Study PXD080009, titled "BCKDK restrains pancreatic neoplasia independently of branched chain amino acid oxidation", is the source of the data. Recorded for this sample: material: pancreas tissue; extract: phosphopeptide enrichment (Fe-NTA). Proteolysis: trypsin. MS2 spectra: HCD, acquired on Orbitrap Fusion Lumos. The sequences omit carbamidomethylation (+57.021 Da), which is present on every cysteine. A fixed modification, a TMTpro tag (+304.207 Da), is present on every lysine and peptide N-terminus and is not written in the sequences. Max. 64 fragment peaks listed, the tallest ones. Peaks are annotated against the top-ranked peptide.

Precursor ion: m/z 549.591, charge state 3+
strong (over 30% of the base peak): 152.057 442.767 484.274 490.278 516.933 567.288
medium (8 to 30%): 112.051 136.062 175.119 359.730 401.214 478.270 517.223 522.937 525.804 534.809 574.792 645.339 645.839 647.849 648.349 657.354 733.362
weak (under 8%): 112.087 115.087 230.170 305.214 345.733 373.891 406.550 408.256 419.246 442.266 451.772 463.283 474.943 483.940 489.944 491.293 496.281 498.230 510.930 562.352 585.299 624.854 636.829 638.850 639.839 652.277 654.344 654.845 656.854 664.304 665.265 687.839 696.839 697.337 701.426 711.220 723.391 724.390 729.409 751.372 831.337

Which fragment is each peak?
ion	m/z
y1 +R	175.119
y3 +PE	401.214
y5 +PS[Phospho]	665.265
b2 +SA	463.283
b3 +V	562.352
b4²⁺ +R	359.730
b5²⁺ +P	408.256
y5-H3PO4	567.288
y7-H3PO4	831.337
b4-NH3	701.426
b6-H3PO4²⁺	442.767
b7-H3PO4²⁺	491.293
b8-H3PO4²⁺	574.792
b10-H3PO4²⁺	687.839
precursor-H3PO4³⁺	516.933
immonium R-NH3	112.087
whole tag	305.214

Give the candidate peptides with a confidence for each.
#1 SAVRPS[Phospho]PS[Phospho]PER | 0.99

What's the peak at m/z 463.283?
The annotation at m/z 463.283 is b2, which stands for the first 2 residues (SA), charge 1+.